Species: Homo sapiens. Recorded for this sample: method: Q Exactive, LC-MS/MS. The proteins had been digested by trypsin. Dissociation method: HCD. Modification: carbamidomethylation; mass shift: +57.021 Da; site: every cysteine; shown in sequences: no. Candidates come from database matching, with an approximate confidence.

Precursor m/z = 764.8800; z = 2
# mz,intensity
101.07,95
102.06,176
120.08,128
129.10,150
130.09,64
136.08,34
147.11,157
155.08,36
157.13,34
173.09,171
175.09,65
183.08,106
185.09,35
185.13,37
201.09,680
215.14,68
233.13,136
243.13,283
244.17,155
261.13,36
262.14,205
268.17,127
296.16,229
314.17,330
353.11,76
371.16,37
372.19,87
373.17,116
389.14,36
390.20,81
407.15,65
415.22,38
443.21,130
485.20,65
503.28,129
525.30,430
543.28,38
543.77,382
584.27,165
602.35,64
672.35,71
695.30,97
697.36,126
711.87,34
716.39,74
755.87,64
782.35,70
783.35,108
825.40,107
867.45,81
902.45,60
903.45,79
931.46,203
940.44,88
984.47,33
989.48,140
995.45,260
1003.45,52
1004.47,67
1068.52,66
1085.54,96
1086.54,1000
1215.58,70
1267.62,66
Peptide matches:
1. EALEPSGENVIQN(+0.98)K	0.99
Mods: deamidation on N13
Elemental formula: C64H105N17O26
Calculated mass: 1527.7417 Da
Backbone bonds with an ion: 11 of 13
Species: Homo sapiens
Fragment assignments:
* 147.11 = y1+
* 262.14 = y2+
* 390.20 = y3+
* 503.28 = y4+
* 602.35 = y5+
* 716.39 = y6+
* 902.45 = y8+
* 989.48 = y9+
* 1086.54 = y10+
* 543.77 = y10++
* 1215.58 = y11+
* 201.09 = b2+
* 314.17 = b3+
* 443.21 = b4+
* 1267.62 = b12+
* 129.10 = y1-H2O+
* 130.09 = y1-NH3+
* 372.19 = y3-H2O+
* 373.17 = y3-NH3+
* 1068.52 = y10-H2O+
* 183.08 = b2-H2O+
* 296.16 = b3-H2O+
* 102.06 = a1+
* 173.09 = a2+
* 415.22 = a4+
* 755.87 = p-H2O++
* 157.13 = internal AL-CO
* 185.09 = internal PS
* 185.13 = internal AL
* 215.14 = internal LE-CO
* 243.13 = internal LE
* 371.16 = internal EPSG
* 485.20 = internal PSGEN
* 584.27 = internal PSGENV
* 101.07 = imm Q